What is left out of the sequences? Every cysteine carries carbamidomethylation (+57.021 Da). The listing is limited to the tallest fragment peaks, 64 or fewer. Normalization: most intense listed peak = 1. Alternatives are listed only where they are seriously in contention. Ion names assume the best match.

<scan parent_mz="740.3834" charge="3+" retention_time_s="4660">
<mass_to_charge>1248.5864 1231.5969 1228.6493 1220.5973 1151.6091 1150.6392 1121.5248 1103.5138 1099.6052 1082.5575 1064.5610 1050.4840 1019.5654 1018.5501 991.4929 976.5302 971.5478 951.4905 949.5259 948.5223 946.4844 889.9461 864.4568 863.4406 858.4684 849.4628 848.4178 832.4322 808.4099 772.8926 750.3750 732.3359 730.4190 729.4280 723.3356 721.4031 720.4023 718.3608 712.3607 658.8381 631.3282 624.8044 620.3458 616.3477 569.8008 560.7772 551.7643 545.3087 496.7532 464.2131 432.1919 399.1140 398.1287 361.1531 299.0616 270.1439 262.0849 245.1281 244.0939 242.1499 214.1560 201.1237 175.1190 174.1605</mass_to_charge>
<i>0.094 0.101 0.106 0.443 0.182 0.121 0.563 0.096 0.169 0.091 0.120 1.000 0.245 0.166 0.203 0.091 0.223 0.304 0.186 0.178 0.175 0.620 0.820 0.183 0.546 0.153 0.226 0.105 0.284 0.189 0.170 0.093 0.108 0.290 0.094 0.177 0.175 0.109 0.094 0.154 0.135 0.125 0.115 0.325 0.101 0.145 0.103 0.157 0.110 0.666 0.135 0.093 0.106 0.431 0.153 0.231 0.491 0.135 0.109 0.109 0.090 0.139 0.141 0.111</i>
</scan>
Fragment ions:
- y7, 858.4684
- y5, 616.3477
- y6, 729.4280
- y14-NH3++, 848.4178
- y8, 971.5478
- b8, 991.4929
- b7, 863.4406
- y9, 1099.6052
- y4, 545.3087
- b9++, 560.7772
- y1, 175.1190
- b4-H2O++, 245.1281
- b10++, 624.8044
- b5, 620.3458
- b6-NH3, 718.3608
- b2, 242.1499
- y10, 1228.6493
- b9-H2O++, 551.7643
- b9-NH3, 1103.5138
- b10, 1248.5864
- a2, 214.1560
Top candidate: QLQHIDQQEQLELAQELR - firm, 99%
Error: -2.6 ppm
Explained intensity: 27%
Bonds covered: 11 of 17
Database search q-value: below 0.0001
Looks chimeric with: TCVAPDVFAENMK (2+, m/z 741.33): b2 262.0849, b3 361.1531, b4 432.1919, y10 1121.5248, y11 1220.5973

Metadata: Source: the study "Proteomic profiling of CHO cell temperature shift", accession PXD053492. The sample is from Cricetulus griseus. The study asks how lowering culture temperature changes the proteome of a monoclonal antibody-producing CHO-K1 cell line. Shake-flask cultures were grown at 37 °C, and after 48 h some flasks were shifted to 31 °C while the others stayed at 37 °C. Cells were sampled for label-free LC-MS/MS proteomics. The sample: strain: CHO-K1 (monoclonal antibody producing); material: cells; medium: SFM-II; treatment: temperature shift to 31 °C. Enzyme used for proteolysis: trypsin. Which instrument and fragmentation? Orbitrap Eclipse and HCD.